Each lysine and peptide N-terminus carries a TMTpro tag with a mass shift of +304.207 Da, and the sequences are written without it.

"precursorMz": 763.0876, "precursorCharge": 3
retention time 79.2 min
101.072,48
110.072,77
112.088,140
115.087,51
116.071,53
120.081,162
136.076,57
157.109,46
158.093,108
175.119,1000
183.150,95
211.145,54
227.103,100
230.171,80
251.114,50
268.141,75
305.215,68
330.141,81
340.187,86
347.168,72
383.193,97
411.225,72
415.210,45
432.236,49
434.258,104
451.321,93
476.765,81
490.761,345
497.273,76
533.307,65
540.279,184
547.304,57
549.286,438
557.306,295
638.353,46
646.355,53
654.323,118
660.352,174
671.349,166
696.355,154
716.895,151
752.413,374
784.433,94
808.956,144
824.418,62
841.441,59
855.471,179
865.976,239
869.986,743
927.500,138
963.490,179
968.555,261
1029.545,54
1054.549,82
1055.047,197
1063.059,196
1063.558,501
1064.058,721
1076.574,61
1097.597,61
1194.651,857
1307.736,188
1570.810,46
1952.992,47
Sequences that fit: {"EDFQRIPELAINPLGDR": "confident, 99%"}
Modifications: only the fixed ones
Molecular formula: C95[13C]7H164N26[15N]2O31
Theoretical neutral mass: 2286.2293 Da
Source protein: Calcineurin B homologous protein 1 (Chp1, P61022)
Protein positions: 49-65
Protein's organism: Mus musculus
Measured neutral mass: 2286.241 Da
Residues the ladder does not order: P13-L14, G15-D16
Assigned peaks: 101.072 (Q immonium) | 112.088 (R-NH3 immonium) | 120.081 (F immonium) | 157.109 (y1-H2O) | 158.093 (y1-NH3) | 175.119 (y1) | 183.150 (internal IP-CO) | 211.145 (internal IP) | 227.103 (internal PE) | 305.215 (whole tag) | 330.141 (y3-NH3) | 340.187 (internal IPE) | 347.168 (y3) | 383.193 (internal PLGD) | 411.225 (internal PELA) | 432.236 (internal FQR) | 434.258 (b1) | 490.761 (b5 2+) | 540.279 (y5-NH3) | 547.304 (b6 2+) | 549.286 (b2) | 557.306 (y5) | 638.353 (internal PELAIN) | 654.323 (y6-NH3) | 660.352 (b8 2+) | 671.349 (y6) | 696.355 (b3) | 716.895 (b9 2+) | 752.413 (b10 2+) | 784.433 (y7) | 808.956 (b11 2+) | 824.418 (b4) | 855.471 (y8) | 865.976 (b12 2+) | 869.986 (y15 2+) | 927.500 (y16 2+) | 963.490 (b5-NH3) | 968.555 (y9) | 1076.574 (b6-NH3) | 1097.597 (y10) | 1194.651 (y11) | 1307.736 (y12)

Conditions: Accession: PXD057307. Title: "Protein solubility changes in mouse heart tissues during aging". The sample comes from Mus musculus. The study examines how protein solubility changes in mouse heart tissue with aging, profiling soluble and insoluble protein fractions. Samples from different ages were labeled with 18-plex TMT, pooled and fractionated, so each run holds all conditions. Experimental condition: material: heart tissue; fraction: 40. Enzymatic digestion was performed using trypsin. Setup: Q Exactive HF, HCD.